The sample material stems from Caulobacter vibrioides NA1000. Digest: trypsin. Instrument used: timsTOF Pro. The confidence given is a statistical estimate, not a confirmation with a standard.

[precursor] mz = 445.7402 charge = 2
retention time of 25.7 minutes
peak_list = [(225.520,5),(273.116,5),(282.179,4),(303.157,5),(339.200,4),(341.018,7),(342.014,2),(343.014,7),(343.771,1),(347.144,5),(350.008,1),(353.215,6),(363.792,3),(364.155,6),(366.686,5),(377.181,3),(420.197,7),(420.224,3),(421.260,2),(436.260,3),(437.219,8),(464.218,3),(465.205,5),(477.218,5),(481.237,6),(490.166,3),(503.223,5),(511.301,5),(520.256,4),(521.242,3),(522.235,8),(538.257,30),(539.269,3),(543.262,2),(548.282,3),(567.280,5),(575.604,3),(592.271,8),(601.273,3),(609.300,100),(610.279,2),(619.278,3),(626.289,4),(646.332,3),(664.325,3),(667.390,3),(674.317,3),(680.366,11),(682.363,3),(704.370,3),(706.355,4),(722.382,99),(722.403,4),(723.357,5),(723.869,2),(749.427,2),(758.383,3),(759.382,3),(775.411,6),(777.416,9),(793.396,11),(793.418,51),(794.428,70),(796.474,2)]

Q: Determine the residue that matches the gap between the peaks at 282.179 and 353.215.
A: The gap comes to 71.036. The residue that fits is alanine (A), residue mass 71.037.

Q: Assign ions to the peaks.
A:
273.116: y2-NH3
282.179: b3
353.215: b4
436.260: b5-H2O
437.219: y3
520.256: y4-H2O
521.242: y4-NH3
538.257: y4
592.271: y5-NH3
609.300: y5
704.370: y6-H2O
722.382: y6
775.411: y7-H2O
793.418: y7

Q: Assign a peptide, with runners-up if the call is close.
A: PALATFDR
Confidence: near certain

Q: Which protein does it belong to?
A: Pyrimidine 5'-nucleotidase family protein (CCNA_00284, A0A0H3C5K2), residues 146 to 153.

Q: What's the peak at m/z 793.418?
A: m/z 793.418 corresponds to y7, i.e. the last 7 residues (ALATFDR), charge 1+.

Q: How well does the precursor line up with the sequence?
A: The deviation from the calculated m/z of 445.7402 is +0.1 ppm.

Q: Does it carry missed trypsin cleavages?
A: No site was missed.